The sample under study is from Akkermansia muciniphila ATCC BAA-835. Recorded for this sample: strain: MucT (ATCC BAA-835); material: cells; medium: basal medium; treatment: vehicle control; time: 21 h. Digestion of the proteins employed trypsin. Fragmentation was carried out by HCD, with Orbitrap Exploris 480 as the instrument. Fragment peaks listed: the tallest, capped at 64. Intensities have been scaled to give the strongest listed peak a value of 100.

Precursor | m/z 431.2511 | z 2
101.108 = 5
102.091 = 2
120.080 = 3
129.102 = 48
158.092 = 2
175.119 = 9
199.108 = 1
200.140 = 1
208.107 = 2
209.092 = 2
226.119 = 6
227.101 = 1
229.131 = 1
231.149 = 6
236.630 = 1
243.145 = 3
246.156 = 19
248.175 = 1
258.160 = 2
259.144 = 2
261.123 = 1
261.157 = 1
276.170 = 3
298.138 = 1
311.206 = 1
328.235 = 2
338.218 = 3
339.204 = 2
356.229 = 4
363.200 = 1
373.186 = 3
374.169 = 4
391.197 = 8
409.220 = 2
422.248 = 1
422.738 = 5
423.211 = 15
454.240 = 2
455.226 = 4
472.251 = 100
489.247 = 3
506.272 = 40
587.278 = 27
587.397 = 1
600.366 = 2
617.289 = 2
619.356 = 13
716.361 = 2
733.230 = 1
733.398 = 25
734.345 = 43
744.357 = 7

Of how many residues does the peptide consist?
Residue count: 7.

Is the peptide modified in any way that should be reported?
No, nothing to report.

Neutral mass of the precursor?
That works out to 860.488 Da: (m/z − 1.00728) × 2.

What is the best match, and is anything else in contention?
KNIPYAR
How sure: 99%

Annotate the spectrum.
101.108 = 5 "a1"
102.091 = 2 "n/a"
120.080 = 3 "n/a"
129.102 = 48 "n/a"
158.092 = 2 "y1-NH3"
175.119 = 9 "y1"
199.108 = 1 "n/a"
200.140 = 1 "n/a"
208.107 = 2 "n/a"
209.092 = 2 "n/a"
226.119 = 6 "b2-NH3"
227.101 = 1 "n/a"
229.131 = 1 "y2-NH3"
231.149 = 6 "n/a"
236.630 = 1 "n/a"
243.145 = 3 "b2"
246.156 = 19 "y2"
248.175 = 1 "n/a"
258.160 = 2 "n/a"
259.144 = 2 "n/a"
261.123 = 1 "n/a"
261.157 = 1 "n/a"
276.170 = 3 "n/a"
298.138 = 1 "n/a"
311.206 = 1 "n/a"
328.235 = 2 "a3"
338.218 = 3 "b3-H2O"
339.204 = 2 "b3-NH3"
356.229 = 4 "b3"
363.200 = 1 "n/a"
373.186 = 3 "n/a"
374.169 = 4 "n/a"
391.197 = 8 "n/a"
409.220 = 2 "y3"
422.248 = 1 "precursor-H2O²⁺"
422.738 = 5 "precursor-NH3²⁺"
423.211 = 15 "n/a"
454.240 = 2 "n/a"
455.226 = 4 "n/a"
472.251 = 100 "n/a"
489.247 = 3 "y4-NH3"
506.272 = 40 "y4"
587.278 = 27 "n/a"
587.397 = 1 "n/a"
600.366 = 2 "n/a"
617.289 = 2 "n/a"
619.356 = 13 "y5"
716.361 = 2 "n/a"
733.230 = 1 "n/a"
733.398 = 25 "y6"
734.345 = 43 "n/a"
744.357 = 7 "n/a"
Another precursor seems to contribute: KFDPEAR (2+, m/z 431.72): b2 276.170, b3 391.197, y4 472.251, y5 587.278, b5 617.289, y6 734.345